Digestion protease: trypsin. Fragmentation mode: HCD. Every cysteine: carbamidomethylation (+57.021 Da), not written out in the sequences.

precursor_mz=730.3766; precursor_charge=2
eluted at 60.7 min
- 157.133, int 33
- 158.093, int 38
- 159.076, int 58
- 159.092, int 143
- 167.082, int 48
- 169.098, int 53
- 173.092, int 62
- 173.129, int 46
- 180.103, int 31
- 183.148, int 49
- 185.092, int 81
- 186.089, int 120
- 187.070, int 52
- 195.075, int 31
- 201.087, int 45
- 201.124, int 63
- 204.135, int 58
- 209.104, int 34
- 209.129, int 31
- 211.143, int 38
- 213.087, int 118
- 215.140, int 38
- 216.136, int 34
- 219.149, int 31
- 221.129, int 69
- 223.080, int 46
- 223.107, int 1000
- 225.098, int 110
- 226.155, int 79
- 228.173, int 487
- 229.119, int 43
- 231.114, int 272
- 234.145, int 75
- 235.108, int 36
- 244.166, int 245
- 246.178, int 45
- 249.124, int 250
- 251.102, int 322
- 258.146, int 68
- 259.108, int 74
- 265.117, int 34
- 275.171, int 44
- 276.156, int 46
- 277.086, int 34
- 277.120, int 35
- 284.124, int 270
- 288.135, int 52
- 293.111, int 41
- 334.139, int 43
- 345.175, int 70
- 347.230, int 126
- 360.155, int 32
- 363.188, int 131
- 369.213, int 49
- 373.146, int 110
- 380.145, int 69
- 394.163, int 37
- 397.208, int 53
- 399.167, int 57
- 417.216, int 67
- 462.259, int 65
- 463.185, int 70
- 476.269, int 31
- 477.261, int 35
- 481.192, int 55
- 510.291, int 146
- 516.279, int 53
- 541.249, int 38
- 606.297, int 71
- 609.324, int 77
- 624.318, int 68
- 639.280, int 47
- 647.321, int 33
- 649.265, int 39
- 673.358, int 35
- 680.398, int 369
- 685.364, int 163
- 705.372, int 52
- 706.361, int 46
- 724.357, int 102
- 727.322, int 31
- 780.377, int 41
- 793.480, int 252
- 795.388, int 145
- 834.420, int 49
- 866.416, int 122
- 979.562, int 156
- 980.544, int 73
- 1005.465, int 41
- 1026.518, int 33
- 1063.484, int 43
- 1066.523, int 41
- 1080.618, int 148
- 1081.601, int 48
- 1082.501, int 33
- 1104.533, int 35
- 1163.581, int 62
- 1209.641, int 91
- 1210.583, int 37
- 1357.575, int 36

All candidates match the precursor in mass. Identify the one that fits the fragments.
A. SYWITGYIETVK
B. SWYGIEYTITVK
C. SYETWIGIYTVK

C fits best.

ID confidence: very high
Interpreted peaks: {"imm. W": 159.092, "a2": 223.107, "y2": 246.178, "b2": 251.102, "y3": 347.230, "b3": 380.145, "internal YET": 394.163, "b4-H2O": 463.185, "b4": 481.192, "y4": 510.291, "b5-H2O": 649.265, "y6": 680.398, "y7": 793.480, "y8": 979.562, "y9": 1080.618, "y10": 1209.641}